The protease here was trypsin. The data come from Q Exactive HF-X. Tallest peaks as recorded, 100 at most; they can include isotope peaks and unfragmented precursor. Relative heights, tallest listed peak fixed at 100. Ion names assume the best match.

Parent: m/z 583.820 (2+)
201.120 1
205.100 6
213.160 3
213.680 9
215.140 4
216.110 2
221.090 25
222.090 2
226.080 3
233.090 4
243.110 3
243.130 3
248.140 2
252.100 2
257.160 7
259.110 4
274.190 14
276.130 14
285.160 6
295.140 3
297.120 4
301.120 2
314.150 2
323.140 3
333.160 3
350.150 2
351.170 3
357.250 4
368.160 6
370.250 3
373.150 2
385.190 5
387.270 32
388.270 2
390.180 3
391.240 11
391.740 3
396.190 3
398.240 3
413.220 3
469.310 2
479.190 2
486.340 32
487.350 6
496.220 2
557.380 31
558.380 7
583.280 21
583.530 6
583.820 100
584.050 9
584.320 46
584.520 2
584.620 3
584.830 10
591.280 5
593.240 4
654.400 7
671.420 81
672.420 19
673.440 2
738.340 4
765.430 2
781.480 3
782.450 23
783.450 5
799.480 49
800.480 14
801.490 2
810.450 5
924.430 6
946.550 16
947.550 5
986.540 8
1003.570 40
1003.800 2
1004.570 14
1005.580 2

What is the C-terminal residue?
Arginine, R.

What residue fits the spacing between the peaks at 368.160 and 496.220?
The observed gap, 128.060, agrees with the residue mass of glutamine (Q), 128.059.

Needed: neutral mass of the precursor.
1165.625 Da. Working: subtract the proton mass 1.00728 from the m/z, then multiply by 2.

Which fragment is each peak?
[(274.190, "y2 +VR"), (387.270, "y3 +L"), (486.340, "y4 +V"), (557.380, "y5 +A"), (671.420, "y6 +N"), (799.480, "y7 +Q"), (946.550, "y8 +F"), (1003.570, "y9 +G"), (221.090, "b2 +YG"), (368.160, "b3 +F"), (496.220, "b4 +Q"), (257.160, "y2-NH3"), (370.250, "y3-NH3"), (469.310, "y4-NH3"), (654.400, "y6-NH3"), (782.450, "y7-NH3"), (986.540, "y9-NH3"), (350.150, "b3-H2O"), (479.190, "b4-NH3"), (593.240, "b5-NH3"), (583.820, "precursor++"), (213.160, "int. VL"), (243.110, "int. QN"), (390.180, "int. FQN"), (398.240, "int. NAVL"), (388.270, "y3 isotope"), (558.380, "y5 isotope"), (584.320, "precursor++ isotope"), (672.420, "y6 isotope"), (783.450, "y7-NH3 isotope"), (800.480, "y7 isotope"), (801.490, "y7 2nd isotope"), (947.550, "y8 isotope"), (1004.570, "y9 isotope"), (1005.580, "y9 2nd isotope")]

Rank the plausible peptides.
YGFQNAVLVR - 0.99

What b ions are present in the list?
b2, b3 and b4.

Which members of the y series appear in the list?
y2, y3, y4, y5, y6, y7, y8 and y9.